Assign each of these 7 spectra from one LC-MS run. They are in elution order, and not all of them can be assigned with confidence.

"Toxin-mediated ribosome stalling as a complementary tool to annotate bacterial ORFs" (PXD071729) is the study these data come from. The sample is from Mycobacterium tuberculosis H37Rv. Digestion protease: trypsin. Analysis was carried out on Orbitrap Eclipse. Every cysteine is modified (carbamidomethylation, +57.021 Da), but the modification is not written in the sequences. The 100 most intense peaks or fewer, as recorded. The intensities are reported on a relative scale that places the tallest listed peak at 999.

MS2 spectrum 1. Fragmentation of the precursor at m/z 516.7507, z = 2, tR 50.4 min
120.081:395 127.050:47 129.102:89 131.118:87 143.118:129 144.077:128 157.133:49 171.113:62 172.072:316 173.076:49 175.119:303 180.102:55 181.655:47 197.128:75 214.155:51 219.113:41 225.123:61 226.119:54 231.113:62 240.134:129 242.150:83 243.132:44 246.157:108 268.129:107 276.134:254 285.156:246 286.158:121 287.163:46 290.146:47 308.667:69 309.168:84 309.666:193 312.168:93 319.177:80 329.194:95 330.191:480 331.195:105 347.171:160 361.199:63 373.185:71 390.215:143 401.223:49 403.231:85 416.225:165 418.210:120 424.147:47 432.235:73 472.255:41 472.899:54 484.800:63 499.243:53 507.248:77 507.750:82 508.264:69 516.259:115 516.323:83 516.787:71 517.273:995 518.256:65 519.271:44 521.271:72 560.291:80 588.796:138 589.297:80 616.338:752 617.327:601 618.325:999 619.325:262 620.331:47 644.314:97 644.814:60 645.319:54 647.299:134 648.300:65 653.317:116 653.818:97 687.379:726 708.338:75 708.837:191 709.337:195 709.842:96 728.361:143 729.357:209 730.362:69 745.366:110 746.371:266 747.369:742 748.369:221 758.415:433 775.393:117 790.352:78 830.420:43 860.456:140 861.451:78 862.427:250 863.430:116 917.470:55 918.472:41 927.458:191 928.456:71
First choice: QLDDQAWR selected as M+1, probability 70%; alternatively none of these, probability 30%
Annotated peaks: 175.119 is y1 | 214.155 is a2 | 225.123 is b2-NH3 | 242.150 is b2 | 361.199 is y2 | 432.235 is y3 | 507.248 is precursor-H2O^2 | 507.750 is precursor-H2O^2 iso1 | 560.291 is y4 | 790.352 is y6

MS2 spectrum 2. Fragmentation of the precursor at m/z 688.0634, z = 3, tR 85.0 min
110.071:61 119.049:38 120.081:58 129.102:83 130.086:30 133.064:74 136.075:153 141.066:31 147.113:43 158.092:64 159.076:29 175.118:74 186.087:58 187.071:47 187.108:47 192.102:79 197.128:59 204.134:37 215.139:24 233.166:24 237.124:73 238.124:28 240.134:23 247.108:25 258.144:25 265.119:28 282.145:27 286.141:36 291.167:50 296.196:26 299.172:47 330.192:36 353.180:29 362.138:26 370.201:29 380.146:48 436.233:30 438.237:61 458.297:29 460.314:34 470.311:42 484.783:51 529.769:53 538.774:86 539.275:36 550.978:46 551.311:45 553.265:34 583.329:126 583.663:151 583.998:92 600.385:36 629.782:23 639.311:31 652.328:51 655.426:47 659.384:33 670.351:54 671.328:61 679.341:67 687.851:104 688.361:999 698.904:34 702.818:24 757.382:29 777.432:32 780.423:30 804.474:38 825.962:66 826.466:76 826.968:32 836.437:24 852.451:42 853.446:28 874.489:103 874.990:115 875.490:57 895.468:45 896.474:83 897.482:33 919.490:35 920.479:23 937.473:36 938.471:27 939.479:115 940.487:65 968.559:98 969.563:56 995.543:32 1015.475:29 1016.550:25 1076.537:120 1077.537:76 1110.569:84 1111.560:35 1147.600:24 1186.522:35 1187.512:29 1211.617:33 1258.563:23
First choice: LTVPPSAPTTKPTDGKPVVR selected as M+1, probability 90%
Chemical formula: C92H157N25O28; Theoretical neutral mass: 2060.1630 Da; Matched intensity: 24%
Annotated peaks: 158.092 is y1-NH3 | 175.118 is y1 | 197.128 is b2-H2O | 215.139 is b2 | 296.196 is b3-H2O | 470.311 is y4 | 484.783 is y9^2 | 583.329 is y17^3 | 583.663 is y17^3 iso1 | 583.998 is y17^3 iso2 | 655.426 is y6 | 777.432 is y15^2 | 825.962 is y16^2 | 826.466 is y16^2 iso1 | 826.968 is y16^2 iso2 | 836.437 is b17-NH3^2 | 874.489 is y17^2 | 874.990 is y17^2 iso1 | 875.490 is y17^2 iso2 | 968.559 is y9 | 969.563 is y9 iso1

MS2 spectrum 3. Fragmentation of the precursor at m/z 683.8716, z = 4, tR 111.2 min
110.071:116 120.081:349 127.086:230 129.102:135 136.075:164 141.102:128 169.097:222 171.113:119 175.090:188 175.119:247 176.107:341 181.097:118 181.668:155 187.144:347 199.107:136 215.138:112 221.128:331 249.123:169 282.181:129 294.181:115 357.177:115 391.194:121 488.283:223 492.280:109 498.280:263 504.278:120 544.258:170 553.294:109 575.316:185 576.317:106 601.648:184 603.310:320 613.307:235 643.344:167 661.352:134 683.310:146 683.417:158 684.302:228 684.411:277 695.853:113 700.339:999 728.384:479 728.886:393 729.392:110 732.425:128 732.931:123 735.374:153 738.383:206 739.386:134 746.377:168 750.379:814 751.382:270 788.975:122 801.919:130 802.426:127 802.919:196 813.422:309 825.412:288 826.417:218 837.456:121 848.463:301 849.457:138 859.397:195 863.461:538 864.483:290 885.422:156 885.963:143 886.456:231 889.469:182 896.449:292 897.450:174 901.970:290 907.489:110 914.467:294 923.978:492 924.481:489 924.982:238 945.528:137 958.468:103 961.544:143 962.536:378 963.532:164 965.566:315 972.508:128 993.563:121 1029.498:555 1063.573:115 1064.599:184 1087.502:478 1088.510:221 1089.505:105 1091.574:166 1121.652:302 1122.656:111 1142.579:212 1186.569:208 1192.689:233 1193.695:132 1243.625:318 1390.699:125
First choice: TLNTHPALLPAFPGTHGVADALAYGVK selected as M+1, probability 90%
Chemical formula: C126H195N33O35; Theoretical neutral mass: 2730.4493 Da; Matched intensity: 19%
Annotated peaks: 110.071 is immonium H | 120.081 is immonium F | 129.102 is y1-H2O | 136.075 is immonium Y | 187.144 is a2 | 215.138 is b2 | 728.384 is y15^2 | 728.886 is y15^2 iso1 | 729.392 is y15^2 iso2 | 735.374 is b7 | 801.919 is y16^2 | 802.426 is y16^2 iso1 | 848.463 is b8 | 863.461 is b17^2 | 885.963 is y18^2 | 889.469 is y9-H2O | 907.489 is y9 | 961.544 is b9 | 1063.573 is y11

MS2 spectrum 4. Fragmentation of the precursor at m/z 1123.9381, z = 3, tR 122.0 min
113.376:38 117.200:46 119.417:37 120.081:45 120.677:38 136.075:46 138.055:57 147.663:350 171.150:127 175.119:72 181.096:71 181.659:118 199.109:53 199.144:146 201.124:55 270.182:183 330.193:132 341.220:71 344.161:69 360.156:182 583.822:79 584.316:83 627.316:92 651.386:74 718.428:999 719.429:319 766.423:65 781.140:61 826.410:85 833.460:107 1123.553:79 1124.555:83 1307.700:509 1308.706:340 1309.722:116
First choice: VVAAPFDPAVGAALAAAGTNPTVPTYLDPSLFVR selected as M+1, probability 60%; alternatively none of these, probability 40%
Annotated peaks: 120.081 is immonium F | 136.075 is immonium Y | 171.150 is a2 | 175.119 is y1 | 181.096 is internal PT-H2O | 199.109 is internal PT | 199.144 is b2 | 201.124 is internal TV | 270.182 is b3 | 341.220 is b4 | 360.156 is internal PFD | 627.316 is internal PFDPAV | 718.428 is y6 | 719.429 is y6 iso1 | 833.460 is y7 | 1307.700 is y11 | 1308.706 is y11 iso1

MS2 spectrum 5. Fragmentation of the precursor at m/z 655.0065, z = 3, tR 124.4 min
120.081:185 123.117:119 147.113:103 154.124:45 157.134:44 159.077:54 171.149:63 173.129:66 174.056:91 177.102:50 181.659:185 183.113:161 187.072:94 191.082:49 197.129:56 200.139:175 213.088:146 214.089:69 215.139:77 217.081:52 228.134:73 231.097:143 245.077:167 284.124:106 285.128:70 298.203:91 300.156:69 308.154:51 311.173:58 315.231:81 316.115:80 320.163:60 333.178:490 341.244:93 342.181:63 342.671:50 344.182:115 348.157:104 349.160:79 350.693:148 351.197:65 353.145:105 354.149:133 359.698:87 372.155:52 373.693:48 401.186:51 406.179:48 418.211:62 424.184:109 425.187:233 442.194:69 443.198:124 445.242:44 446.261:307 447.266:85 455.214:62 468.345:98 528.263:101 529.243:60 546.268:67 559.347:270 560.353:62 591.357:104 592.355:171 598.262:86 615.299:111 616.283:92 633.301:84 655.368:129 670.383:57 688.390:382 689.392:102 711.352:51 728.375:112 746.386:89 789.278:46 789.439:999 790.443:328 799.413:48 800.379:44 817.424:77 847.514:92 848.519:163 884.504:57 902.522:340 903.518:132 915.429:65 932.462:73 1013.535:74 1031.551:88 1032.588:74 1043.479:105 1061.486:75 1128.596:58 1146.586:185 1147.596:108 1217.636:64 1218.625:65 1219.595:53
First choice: QVW[+3.9949]QSLADELTELLGEK, probability 90%
Chemical formula: C86H139N21O31; Theoretical neutral mass: 1961.9946 Da; Matched intensity: 56%
Annotated peaks: 147.113 is y1 | 159.077 is internal AD-CO | 187.072 is internal AD | 197.129 is internal LT-H2O | 200.139 is a2 | 213.088 is internal TE-H2O | 215.139 is internal LT | 217.081 is internal DE-CO | 228.134 is b2 | 231.097 is internal TE | 245.077 is internal DE | 300.156 is internal LAD | 316.115 is internal ADE | 333.178 is y3 | 344.182 is internal ELT | 401.186 is b3-NH3 | 418.211 is b3 | 446.261 is y4 | 447.266 is y4 iso1 | 528.263 is b4-H2O | 529.243 is b4-NH3 | 546.268 is b4 | 559.347 is y5 | 560.353 is y5 iso1 | 633.301 is b5 | 670.383 is y6-H2O | 688.390 is y6 | 689.392 is y6 iso1 | 728.375 is b6-H2O | 746.386 is b6 | 789.439 is y7 | 790.443 is y7 iso1 | 799.413 is b7-H2O | 817.424 is b7 | 884.504 is y8-H2O | 902.522 is y8 | 903.518 is y8 iso1 | 915.429 is b8-NH3 | 1043.479 is b9-H2O | 1061.486 is b9 | 1146.586 is y10 | 1147.596 is y10 iso1 | 1217.636 is y11

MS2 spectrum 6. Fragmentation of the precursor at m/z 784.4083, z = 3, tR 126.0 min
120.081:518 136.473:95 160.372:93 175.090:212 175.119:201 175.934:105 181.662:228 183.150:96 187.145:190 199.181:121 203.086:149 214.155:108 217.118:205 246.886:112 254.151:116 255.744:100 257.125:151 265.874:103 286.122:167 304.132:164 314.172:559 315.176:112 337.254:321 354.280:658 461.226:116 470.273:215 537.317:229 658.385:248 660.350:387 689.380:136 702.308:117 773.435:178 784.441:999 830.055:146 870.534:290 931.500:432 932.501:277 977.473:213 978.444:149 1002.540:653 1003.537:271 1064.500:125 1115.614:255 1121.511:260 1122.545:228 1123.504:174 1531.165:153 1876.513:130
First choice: MATITDSFQQLLAGTLW[+3.9949]RPPT, probability 90%
Chemical formula: C105H167N27O32S; Theoretical neutral mass: 2350.1991 Da; Matched intensity: 46%
Annotated peaks: 120.081 is immonium F | 175.090 is a2 | 203.086 is b2 | 217.118 is y2 | 257.125 is internal QQ | 286.122 is b3-H2O | 304.132 is b3 | 314.172 is y3 | 315.176 is y3 iso1 | 470.273 is y4 | 660.350 is y5 | 702.308 is b7-H2O | 773.435 is y6 | 931.500 is y8 | 932.501 is y8 iso1 | 1002.540 is y9 | 1003.537 is y9 iso1 | 1115.614 is y10 | 1123.504 is b10

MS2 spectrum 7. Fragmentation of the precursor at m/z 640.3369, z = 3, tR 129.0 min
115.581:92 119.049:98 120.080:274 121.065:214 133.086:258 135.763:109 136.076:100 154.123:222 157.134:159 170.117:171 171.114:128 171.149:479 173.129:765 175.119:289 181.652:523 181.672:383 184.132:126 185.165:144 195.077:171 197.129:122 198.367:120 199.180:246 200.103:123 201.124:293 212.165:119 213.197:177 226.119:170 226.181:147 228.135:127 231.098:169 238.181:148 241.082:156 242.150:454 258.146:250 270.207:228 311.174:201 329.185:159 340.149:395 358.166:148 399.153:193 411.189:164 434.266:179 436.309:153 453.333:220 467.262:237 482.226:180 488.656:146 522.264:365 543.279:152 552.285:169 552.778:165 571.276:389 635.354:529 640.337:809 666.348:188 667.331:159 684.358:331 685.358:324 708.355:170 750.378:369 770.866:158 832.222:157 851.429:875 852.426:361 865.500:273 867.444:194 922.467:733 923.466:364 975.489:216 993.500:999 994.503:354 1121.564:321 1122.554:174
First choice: EEVAAAILQAATDLFAER selected as M+1, probability 99%
Chemical formula: C84H136N22O29; Theoretical neutral mass: 1916.9844 Da; Matched intensity: 50%
Annotated peaks: 120.080 is immonium F | 171.114 is internal VA | 175.119 is y1 | 200.103 is internal QA | 231.098 is a2 | 241.082 is b2-H2O | 242.150 is internal LQ | 340.149 is b3-H2O | 358.166 is b3 | 411.189 is b4-H2O | 482.226 is b5-H2O | 522.264 is y4 | 543.279 is a6 | 552.285 is y10-H2O^2 | 552.778 is y10-NH3^2 | 571.276 is b6 | 635.354 is y5 | 666.348 is b7-H2O | 684.358 is b7 | 685.358 is b7 iso1 | 750.378 is y6 | 851.429 is y7 | 852.426 is y7 iso1 | 922.467 is y8 | 923.466 is y8 iso1 | 975.489 is y9-H2O | 993.500 is y9 | 994.503 is y9 iso1 | 1121.564 is y10